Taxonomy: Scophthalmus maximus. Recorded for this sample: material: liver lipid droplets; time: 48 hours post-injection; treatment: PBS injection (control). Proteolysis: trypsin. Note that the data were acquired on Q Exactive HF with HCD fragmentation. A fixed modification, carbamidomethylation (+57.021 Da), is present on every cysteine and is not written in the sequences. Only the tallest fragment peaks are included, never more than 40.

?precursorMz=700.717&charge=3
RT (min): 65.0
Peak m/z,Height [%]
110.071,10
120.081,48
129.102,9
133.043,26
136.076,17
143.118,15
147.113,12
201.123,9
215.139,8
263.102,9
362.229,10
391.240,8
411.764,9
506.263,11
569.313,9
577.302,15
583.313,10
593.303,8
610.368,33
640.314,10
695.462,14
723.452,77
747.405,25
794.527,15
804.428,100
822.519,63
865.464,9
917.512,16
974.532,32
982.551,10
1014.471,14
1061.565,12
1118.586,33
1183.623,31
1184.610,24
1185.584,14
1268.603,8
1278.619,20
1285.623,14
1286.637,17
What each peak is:
147.113: y1 +K
391.240: y3 +ML
506.263: y4 +D
577.302: y5 +A
747.405: y7 +GL
804.428: y8 +G
917.512: y9 +L
974.532: y10 +G
1061.565: y11 +S
1118.586: y12 +G
1278.619: y13 +C
610.368: b6
723.452: b7 +I
362.229: b7 2+
822.519: b8 +V
411.764: b8 2+
982.551: b9 +C
1183.623: b12 +GSG
129.102: y1-H2O
120.081: b2-NH3 2+
583.313: b12-H2O 2+
794.527: a8
201.123: TV internal
133.043: C(cam) immonium
First choice: VRPTVGIVCGSGLGGLADMLK
Probability correct: 99%
Alternative assignments: none close
Elemental formula: C90H158N26O27S2; Calculated mass: 2099.1231 Da; Matched intensity: 76%; Cleavages seen: 13 of 20; Order not shown by the fragments: V1-G6, G15-L16, M19-L20